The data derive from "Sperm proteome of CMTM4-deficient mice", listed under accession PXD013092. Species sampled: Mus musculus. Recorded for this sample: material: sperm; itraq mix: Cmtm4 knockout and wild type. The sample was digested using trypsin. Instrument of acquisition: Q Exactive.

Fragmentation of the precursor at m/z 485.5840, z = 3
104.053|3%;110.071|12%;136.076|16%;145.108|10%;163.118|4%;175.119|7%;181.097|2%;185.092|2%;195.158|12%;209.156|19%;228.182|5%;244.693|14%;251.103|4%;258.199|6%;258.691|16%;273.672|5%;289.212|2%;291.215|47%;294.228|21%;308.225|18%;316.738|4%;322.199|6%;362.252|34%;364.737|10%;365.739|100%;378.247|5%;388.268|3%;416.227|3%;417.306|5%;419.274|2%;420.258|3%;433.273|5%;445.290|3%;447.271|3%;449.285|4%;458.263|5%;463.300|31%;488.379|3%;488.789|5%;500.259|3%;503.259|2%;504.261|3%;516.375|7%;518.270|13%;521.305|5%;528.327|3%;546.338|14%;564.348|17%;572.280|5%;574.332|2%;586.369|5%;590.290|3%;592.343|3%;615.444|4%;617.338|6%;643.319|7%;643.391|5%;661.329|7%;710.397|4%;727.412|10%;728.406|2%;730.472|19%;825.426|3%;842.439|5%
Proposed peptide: [+144.1021]-AAESSAMAATEK[+144.1021]
How sure: strong, 90%
Precursor mass error: -1.7 ppm
Bonds covered: 8 of 11
Protein match: NADH dehydrogenase [ubiquinone] 1 alpha subcomplex subunit 7 (Ndufa7, Q9Z1P6)
Residues: 81-92
Order not fixed by the main ion series: A1-E3, M7-A8
Peak identities:
- 291.215: y1
- 420.258: y2
- 521.305: y3
- 592.343: y4
- 416.227: b3
- 503.259: b4
- 590.290: b5
- 661.329: b6
- 574.332: y4-H2O
- 572.280: b5-H2O
- 643.319: b6-H2O
- 104.053: imm M
- 145.108: cleaved tag